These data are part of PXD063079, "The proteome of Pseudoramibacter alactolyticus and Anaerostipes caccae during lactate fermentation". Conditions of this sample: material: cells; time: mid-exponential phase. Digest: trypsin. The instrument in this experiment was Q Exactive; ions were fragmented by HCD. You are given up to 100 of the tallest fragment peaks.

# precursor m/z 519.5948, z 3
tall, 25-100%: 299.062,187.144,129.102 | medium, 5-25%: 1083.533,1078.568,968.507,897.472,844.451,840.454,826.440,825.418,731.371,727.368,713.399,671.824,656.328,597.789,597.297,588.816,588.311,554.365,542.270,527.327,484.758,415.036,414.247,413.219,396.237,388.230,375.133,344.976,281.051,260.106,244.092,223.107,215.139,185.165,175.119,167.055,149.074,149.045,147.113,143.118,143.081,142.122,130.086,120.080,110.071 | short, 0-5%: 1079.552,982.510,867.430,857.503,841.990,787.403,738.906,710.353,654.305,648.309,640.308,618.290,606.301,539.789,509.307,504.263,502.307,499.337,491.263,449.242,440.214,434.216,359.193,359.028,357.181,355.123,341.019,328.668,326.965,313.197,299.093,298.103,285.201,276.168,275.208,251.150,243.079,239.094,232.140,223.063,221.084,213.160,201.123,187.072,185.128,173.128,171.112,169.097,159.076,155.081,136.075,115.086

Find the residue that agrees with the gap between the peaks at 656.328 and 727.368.
Observed difference: 71.040. Matching residue: alanine (A). Residue mass: 71.037.

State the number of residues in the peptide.
15 amino acid residues.

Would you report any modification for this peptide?
The answer is no.

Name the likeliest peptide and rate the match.
TIMQDAGLAHMGVGR
Reliability: very strong

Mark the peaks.
175.119: y1; 232.140: y2; 388.230: y4; 656.328: y6; 328.668: y6(2+); 727.368: y7; 840.454: y8; 897.472: y9; 449.242: y9(2+); 968.507: y10; 484.758: y10(2+); 1083.533: y11; 542.270: y11(2+); 606.301: y12(2+); 671.824: y13(2+); 215.139: b2; 313.197: y3-H2O; 597.297: y12-H2O(2+); 597.789: y12-NH3(2+); 187.144: a2; 143.118: int(GL-CO); 159.076: int(DA-CO); 171.112: int(GL); 185.128: int(LA); 187.072: int(DA); 244.092: int(QD); 260.106: int(MQ); 375.133: int(MQD); 110.071: H immonium

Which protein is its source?
Cell division protein FtsZ (ftsZ, E6MGC4, Pseudoramibacter alactolyticus), residues 216 to 230.

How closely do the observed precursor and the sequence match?
The m/z should be 519.5939 in theory, so the error is +1.7 ppm.